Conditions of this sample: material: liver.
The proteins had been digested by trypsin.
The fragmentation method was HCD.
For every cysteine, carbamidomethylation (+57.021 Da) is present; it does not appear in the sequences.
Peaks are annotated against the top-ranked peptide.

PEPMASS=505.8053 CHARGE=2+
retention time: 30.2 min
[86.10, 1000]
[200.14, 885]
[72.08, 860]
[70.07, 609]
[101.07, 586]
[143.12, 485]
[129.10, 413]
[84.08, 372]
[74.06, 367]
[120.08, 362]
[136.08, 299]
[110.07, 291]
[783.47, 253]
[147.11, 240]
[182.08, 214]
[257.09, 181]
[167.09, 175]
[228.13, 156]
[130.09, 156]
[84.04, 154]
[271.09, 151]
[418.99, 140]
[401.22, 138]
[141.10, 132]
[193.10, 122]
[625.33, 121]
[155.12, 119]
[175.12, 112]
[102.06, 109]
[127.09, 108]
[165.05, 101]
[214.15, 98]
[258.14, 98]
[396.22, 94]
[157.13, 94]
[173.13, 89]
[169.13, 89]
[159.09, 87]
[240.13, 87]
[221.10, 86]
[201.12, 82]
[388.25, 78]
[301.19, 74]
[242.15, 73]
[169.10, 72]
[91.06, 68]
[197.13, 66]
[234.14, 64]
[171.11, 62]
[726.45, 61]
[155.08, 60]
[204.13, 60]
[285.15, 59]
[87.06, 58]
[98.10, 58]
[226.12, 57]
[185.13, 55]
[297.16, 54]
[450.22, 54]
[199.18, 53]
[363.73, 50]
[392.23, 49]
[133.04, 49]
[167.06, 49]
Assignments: none made
Proposed sequence: no confident match
Observed mass: 1009.596 Da